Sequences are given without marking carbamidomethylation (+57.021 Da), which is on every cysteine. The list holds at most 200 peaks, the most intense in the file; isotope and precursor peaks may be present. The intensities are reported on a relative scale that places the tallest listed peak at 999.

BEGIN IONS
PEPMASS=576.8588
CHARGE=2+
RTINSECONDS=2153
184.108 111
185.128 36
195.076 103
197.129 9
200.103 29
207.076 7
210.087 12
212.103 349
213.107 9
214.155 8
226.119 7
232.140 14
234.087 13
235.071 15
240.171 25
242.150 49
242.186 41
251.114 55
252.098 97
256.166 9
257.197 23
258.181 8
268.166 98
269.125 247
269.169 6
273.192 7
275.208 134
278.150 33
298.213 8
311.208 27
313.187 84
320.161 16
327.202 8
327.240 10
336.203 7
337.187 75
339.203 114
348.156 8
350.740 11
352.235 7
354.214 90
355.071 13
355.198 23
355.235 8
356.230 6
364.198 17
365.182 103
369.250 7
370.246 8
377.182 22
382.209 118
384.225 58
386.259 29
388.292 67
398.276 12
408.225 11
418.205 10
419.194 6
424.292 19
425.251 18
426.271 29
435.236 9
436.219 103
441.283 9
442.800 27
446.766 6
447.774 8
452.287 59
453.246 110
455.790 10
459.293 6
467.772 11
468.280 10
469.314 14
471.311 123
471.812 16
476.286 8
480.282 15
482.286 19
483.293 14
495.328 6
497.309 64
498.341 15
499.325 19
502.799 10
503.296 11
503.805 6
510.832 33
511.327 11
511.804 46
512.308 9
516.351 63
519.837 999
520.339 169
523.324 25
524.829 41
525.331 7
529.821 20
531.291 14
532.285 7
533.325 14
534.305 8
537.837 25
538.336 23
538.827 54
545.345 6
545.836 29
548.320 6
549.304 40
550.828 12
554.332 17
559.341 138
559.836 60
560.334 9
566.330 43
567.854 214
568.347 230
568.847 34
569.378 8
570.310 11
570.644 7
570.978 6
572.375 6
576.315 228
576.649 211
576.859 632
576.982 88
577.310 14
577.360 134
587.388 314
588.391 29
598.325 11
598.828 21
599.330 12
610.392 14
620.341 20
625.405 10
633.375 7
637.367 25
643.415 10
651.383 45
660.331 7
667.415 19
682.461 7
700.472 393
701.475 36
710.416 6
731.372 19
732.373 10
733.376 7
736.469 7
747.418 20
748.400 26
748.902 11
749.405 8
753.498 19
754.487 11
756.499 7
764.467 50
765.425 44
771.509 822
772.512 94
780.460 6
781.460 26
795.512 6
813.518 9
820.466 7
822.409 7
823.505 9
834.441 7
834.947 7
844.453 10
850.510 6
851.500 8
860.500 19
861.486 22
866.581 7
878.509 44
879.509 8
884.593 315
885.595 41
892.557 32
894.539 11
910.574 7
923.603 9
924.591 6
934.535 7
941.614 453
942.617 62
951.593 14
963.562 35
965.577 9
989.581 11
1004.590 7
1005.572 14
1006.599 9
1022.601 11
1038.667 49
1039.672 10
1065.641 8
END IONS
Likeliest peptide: NPGLAIAQIKK
ID confidence: 0.99
Also possible: nothing close
PTMs: none | Elemental formula: C52H93N15O14 | Theoretical neutral mass: 1151.7026 Da | Intensity explained: 78% | Bond coverage: 10 of 10 | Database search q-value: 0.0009 | Source protein: Succinate dehydrogenase [ubiquinone] iron-sulfur subunit, mitochondrial (CTHT_0054850, G0SBU7) | Position in protein: 273-283 | Measured neutral mass: 1151.703 Da | Termini: one end was not made by the enzyme | Order taken from the database: none
Labelled peaks: {"275.208": "y2", "388.292": "y3", "516.351": "y4", "587.388": "y5", "700.472": "y6", "350.740": "y6++", "771.509": "y7", "386.259": "y7++", "884.593": "y8", "442.800": "y8++", "941.614": "y9", "471.311": "y9++", "1038.667": "y10", "519.837": "y10++", "212.103": "b2", "269.125": "b3", "382.209": "b4", "453.246": "b5", "566.330": "b6", "637.367": "b7", "765.425": "b8", "878.509": "b9", "1006.599": "b10", "257.197": "y2-H2O", "258.181": "y2-NH3", "498.341": "y4-H2O", "499.325": "y4-NH3", "754.487": "y7-NH3", "924.591": "y9-NH3", "511.327": "y10-NH3++", "195.076": "b2-NH3", "251.114": "b3-H2O", "252.098": "b3-NH3", "364.198": "b4-H2O", "365.182": "b4-NH3", "435.236": "b5-H2O", "436.219": "b5-NH3", "548.320": "b6-H2O", "549.304": "b6-NH3", "620.341": "b7-NH3", "747.418": "b8-H2O", "748.400": "b8-NH3", "860.500": "b9-H2O", "861.486": "b9-NH3", "989.581": "b10-NH3", "184.108": "a2", "354.214": "a4", "425.251": "a5", "538.336": "a6", "850.510": "a9", "567.854": "precursor-H2O++", "568.347": "precursor-NH3++", "576.859": "precursor++", "185.128": "LA internal", "200.103": "AQ internal", "214.155": "QI-CO internal", "242.150": "QI internal", "242.186": "IK internal", "256.166": "AIA internal", "268.166": "PGL internal", "298.213": "LAI internal", "313.187": "IAQ internal", "339.203": "PGLA internal", "355.235": "GLAI internal", "369.250": "LAIA internal", "370.246": "QIK internal", "384.225": "AIAQ internal", "426.271": "IAQI internal", "441.283": "AQIK internal", "452.287": "PGLAI internal", "523.324": "PGLAIA internal", "213.107": "b2 M+1", "269.169": "PGL internal M+1", "471.812": "y9++ M+1", "520.339": "y10++ M+1", "568.847": "precursor-NH3++ M+1", "577.360": "precursor++ M+1", "588.391": "y5 M+1", "701.475": "y6 M+1", "749.405": "b8-NH3 M+1", "772.512": "y7 M+1", "879.509": "b9 M+1", "885.595": "y8 M+1", "942.617": "y9 M+1", "1039.672": "y10 M+1"}

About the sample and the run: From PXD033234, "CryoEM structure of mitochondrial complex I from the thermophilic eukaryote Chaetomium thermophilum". Source organism: Thermochaetoides thermophila. Sample conditions: material: purified mitochondrial complex I. Proteolysis was carried out with trypsin. Spectra were acquired by HCD fragmentation; the instrument was Orbitrap Fusion Lumos.